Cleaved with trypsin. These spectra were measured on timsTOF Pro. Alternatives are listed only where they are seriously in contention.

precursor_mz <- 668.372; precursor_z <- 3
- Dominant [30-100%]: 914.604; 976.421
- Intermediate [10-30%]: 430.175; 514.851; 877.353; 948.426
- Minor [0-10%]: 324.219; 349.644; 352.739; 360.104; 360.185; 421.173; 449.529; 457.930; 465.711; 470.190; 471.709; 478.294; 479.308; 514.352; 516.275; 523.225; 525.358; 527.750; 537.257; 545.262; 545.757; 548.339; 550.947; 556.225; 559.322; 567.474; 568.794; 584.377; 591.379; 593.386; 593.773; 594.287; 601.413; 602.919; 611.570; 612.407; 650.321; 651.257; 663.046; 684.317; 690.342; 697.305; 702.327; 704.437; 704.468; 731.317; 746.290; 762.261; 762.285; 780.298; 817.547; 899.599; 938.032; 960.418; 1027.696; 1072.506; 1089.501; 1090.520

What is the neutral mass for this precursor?
Mass (neutral) 2002.094 Da, computed as (m/z − 1.00728) × 3.

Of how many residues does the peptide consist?
Length: 17 residues.

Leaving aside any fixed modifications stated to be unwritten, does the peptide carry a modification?
None to report.

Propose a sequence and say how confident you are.
EYKDDEPVLPILLFALK, probability 0.99

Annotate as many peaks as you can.
y4 478.294 | y5 591.379 | y6 704.468 | y6++ 352.739 | y7 817.547 | y8 914.604 | y9 1027.696 | y9++ 514.352 | y11++ 612.407 | b5 651.257 | b6 780.298 | b7 877.353 | b8 976.421 | b9 1089.501 | b9++ 545.262 | b11++ 650.321 | b6-H2O 762.285 | b7-H2O++ 430.175 | a8 948.426 | DDE internal 360.104 | PILLF internal 584.377

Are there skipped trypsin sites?
The enzyme failed to cut after K3, giving a count of 1.